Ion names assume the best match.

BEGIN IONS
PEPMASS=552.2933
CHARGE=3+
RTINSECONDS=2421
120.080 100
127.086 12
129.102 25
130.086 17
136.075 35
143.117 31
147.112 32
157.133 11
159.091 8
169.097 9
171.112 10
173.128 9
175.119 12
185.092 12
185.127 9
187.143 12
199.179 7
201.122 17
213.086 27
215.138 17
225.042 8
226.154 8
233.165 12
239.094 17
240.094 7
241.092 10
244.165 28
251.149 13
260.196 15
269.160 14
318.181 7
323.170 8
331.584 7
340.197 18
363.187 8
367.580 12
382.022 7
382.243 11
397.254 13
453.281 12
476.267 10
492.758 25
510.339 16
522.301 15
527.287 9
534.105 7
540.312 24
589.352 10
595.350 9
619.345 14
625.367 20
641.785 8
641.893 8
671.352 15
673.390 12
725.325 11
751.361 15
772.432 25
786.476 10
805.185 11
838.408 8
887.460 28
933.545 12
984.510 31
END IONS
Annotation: {"y1": 147.112, "y2": 260.196, "y3": 397.254, "y4": 510.339, "y5": 625.367, "y6": 772.432, "y7": 887.460, "y8": 984.510, "y8²⁺": 492.758, "b3": 340.197, "b4": 453.281, "b5": 540.312, "b6": 671.352, "y1-H2O": 129.102, "y1-NH3": 130.086, "b3-NH3": 323.170, "b5-H2O": 522.301, "int IS-CO": 173.128, "int PD-CO": 185.092, "int IS": 201.122, "int PD": 213.086, "int PK": 226.154, "int LH": 251.149, "int PDFDLH": 725.325, "imm(F)": 120.080}
Proposed peptide: (+43.01)-APKISMPDFDLHLK
Confidence: 65%
Other contenders: APK(+43.01)ISMPDFDLHLK (20%)
Neutral mass: 1653.858 Da

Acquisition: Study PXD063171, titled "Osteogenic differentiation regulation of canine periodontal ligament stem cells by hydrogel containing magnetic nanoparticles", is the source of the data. The sample derives from Canis lupus lupus. Experimental condition: material: periodontal ligament stem cells. The enzyme used for digestion was trypsin. Instrument | Q Exactive.